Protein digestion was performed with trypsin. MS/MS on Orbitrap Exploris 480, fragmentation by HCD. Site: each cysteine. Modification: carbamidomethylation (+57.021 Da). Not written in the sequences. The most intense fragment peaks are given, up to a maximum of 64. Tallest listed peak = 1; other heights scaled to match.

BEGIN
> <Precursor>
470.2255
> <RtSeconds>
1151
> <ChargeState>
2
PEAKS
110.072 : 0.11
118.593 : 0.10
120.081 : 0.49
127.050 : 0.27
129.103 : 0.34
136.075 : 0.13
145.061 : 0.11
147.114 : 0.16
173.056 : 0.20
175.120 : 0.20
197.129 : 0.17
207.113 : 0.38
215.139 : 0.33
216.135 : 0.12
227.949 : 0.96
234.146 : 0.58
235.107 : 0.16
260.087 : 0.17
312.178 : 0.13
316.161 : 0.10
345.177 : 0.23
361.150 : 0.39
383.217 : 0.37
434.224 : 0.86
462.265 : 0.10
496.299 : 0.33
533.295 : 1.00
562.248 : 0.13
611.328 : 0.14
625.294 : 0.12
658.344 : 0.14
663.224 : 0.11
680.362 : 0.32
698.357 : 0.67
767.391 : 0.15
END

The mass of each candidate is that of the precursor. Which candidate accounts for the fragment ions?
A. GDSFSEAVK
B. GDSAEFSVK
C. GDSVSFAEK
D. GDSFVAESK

The answer is D, GDSFVAESK. Per candidate, the matched b and y ions number 6 for A, 5 for B, 5 for C and 8 for D.

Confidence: high
Assignments:
y1 147.114
y2 234.146
y4 434.224
y5 533.295
y6 680.362
y7 767.391
b2 173.056
b3 260.087
y1-H2O 129.103
y2-H2O 216.135
y3-H2O 345.177
a2 145.061
SF-CO internal 207.113
SF internal 235.107
Imm-F 120.081